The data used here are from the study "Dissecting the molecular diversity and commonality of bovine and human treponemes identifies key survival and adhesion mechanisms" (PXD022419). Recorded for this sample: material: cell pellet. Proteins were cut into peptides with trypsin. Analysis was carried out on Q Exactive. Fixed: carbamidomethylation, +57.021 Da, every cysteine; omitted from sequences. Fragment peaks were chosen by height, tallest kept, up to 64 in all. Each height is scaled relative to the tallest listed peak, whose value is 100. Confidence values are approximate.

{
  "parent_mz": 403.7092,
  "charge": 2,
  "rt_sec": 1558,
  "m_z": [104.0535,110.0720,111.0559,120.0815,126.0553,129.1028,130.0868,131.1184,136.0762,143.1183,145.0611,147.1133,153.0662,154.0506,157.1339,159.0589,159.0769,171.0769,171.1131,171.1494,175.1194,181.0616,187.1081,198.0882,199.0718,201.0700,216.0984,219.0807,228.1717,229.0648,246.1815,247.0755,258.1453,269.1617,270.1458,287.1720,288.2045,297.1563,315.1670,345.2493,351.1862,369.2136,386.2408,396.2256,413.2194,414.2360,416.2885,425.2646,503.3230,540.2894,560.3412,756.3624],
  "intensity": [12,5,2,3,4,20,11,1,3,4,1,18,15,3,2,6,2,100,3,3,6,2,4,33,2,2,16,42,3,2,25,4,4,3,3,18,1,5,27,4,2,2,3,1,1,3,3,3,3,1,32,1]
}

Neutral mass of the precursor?
Result 805.404 Da; calc: (m/z − 1.00728) × 2.

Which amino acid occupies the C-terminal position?
K (lysine).

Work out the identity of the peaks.
219.0807 a2 | 198.0882 internal-GSA-18 | 560.3412 y6 | 315.1670 internal-GSAV | 246.1815 y2 | 129.1028 y1-18 | 147.1133 y1 | 216.0984 internal-GSA | 104.0535 M immonium | 130.0868 y1-17 | 258.1453 internal-SAV | 247.0755 b2 | 345.2493 y3 | 228.1717 y2-18 | 503.3230 y5 | 416.2885 y4 | 229.0648 b2-18

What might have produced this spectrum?
DMGSAVVK
Estimated confidence: 0.99

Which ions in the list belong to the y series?
y1, y2, y3, y4, y5 and y6.

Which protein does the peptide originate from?
Acetyl-CoA C-acetyltransferase (HMPREF9195_01621, A0AA87TEM2, Treponema medium), residues 30 to 37.

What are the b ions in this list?
b2.